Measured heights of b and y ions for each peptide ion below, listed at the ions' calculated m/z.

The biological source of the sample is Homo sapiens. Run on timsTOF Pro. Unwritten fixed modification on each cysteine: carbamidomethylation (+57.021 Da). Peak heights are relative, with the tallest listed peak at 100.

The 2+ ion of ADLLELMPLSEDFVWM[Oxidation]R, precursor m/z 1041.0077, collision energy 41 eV
542.282 100 b5
655.366 99 b6
869.397 59 y6
998.440 37 y7
1295.609 69 y10

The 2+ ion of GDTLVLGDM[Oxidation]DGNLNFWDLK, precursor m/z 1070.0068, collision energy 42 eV
260.197 33 y2
375.224 49 y3
387.187 41 b4
486.256 25 b5
561.303 100 y4
599.340 50 b6
656.361 65 b7
708.372 61 y5
771.388 41 b8
822.414 68 y6
1106.563 50 y9
1221.590 45 y10

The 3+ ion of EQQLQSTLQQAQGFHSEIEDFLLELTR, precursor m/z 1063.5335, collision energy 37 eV
386.167 41 b3
389.251 100 y3
499.251 41 b4
518.293 54 y4
627.310 64 b5
631.377 54 y5
714.342 70 b6
801.412 37 y13++
891.530 44 y7
903.457 66 y15++
928.473 34 b8
970.958 66 b17++
1003.005 23 y17++
1027.500 49 b18++
1067.034 33 y18++
1131.063 64 y19++
1281.645 27 y22++